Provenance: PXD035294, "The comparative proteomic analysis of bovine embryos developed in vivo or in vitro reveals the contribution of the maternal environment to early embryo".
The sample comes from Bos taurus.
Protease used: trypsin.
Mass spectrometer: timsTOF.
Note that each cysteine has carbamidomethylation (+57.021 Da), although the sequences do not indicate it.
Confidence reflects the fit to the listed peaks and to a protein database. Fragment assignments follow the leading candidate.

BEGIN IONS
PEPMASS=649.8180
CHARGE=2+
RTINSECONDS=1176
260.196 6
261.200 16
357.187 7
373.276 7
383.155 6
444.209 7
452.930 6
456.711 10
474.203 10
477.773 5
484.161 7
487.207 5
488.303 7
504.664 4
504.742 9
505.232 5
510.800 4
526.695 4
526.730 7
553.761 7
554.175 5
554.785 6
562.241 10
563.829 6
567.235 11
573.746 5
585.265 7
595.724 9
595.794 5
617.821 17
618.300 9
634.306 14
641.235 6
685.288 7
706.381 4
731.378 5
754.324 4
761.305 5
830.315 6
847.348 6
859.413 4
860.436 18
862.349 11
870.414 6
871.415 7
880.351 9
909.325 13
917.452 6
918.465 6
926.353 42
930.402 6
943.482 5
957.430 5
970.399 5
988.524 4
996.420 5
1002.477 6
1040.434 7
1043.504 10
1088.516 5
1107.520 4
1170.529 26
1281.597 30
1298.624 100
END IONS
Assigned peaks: 260.196: y2, 373.276: y3, 488.303: y4, 860.436: y7, 1170.529: y9, 926.353: b7, 862.349: b7-CH4SO, 909.325: b7-NH3, 1088.516: b9-CH4SO, 1298.624: prec
Suggested sequence: KYM[+15.9949]EENDLLK
Confidence: confident, 99%
Mods: oxidation on M3
Mass error: -0.7 ppm
Intensity explained: 37%
Backbone bonds with an ion: 5 of 9
Residues whose order the peaks leave open: Y2-M3, E4-N6, L9-K10